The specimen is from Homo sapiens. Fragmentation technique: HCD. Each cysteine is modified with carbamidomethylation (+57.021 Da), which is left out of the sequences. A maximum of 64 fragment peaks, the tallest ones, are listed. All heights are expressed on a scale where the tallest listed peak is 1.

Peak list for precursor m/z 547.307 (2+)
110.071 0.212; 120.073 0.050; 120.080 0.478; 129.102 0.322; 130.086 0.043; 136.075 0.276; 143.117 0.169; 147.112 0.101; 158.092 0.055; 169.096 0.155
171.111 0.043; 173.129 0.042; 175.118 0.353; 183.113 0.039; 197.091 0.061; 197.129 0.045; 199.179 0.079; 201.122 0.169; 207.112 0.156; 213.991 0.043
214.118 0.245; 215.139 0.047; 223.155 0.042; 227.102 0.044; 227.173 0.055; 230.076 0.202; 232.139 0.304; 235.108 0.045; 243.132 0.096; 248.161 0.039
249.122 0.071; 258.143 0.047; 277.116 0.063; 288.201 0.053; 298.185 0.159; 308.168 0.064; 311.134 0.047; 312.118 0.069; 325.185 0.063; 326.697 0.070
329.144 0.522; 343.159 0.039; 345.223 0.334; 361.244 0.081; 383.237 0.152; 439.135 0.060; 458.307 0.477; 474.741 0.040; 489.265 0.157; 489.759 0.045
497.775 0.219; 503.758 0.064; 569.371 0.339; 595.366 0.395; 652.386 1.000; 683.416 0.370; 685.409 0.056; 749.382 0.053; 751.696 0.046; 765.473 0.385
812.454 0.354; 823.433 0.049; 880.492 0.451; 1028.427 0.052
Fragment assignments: 175.118 (y1 +R), 232.139 (y2 +G), 345.223 (y3 +L), 458.307 (y4 +L), 595.366 (y5 +H), 298.185 (y5^2), 652.386 (y6 +G), 326.697 (y6^2), 765.473 (y7 +L), 383.237 (y7^2), 880.492 (y8 +D), 497.775 (y9^2 +N), 214.118 (b2 +VN), 329.144 (b3 +D), 749.382 (b7), 158.092 (y1-17), 489.265 (y9-17^2), 197.091 (b2-17), 311.134 (b3-18), 312.118 (b3-17), 143.117 (internal LG-28), 171.111 (internal LG), 199.179 (internal LL-28), 227.173 (internal LL), 230.076 (internal ND), 308.168 (internal LGH), 343.159 (internal NDL), 110.071 (imm. H)
Hits:
#1 VNDLGHLLGR [99%]
Mods: none
Cleavages seen: 9 of 9
Protein: Arginine-hydroxylase NDUFAF5, mitochondrial (NDUFAF5, Q5TEU4)
Protein positions: 222-231
Precursor neutral mass: 1092.599 Da
Residues the ladder does not order: none